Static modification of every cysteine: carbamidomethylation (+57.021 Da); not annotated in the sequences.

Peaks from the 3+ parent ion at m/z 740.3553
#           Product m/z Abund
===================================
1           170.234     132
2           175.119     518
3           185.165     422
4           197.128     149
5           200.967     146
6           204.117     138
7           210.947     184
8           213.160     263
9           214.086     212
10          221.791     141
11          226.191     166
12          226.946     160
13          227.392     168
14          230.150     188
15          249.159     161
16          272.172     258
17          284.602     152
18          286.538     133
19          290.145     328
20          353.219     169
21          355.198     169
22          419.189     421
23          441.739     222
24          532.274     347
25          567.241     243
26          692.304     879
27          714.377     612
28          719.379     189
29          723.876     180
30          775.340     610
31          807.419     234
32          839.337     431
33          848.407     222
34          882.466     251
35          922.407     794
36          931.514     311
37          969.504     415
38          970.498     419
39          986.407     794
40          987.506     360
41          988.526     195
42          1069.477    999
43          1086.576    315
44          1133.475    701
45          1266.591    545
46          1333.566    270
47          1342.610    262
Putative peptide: TKPNSSVVSSVFFM(+15.99)CLEDR (0.99)
Mods: oxidation on M14 | Elemental formula: C95H151N25O32S2 | Mass error: +1.9 ppm | Intensity explained: 62% | Backbone bonds with an ion: 11 of 18 | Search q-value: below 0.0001 | Neutral mass: 2218.044 Da | Residues the ladder does not order: T1-K2, P3-V7, V8-S10
What each peak is:
1069.477: y8-64
692.304: y5
922.407: y7-64
986.407: y7
1133.475: y8
714.377: b7
775.340: y6-64
175.119: y1
839.337: y6
419.189: y3
969.504: b10-18
987.506: b10
532.274: y4
290.145: y2
1086.576: b11
1342.610: y11-64
882.466: b9-18
567.241: y8^2+
441.739: b9-18^2+
230.150: b2

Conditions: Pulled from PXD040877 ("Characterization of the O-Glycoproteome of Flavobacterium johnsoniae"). The sample was sourced from Flavobacterium johnsoniae UW101. The sample: strain: UW101; extract: SDS-PAGE gel bands, trypsin digest. The peptides come from proteins digested with trypsin. The spectra were recorded on Orbitrap Fusion Lumos.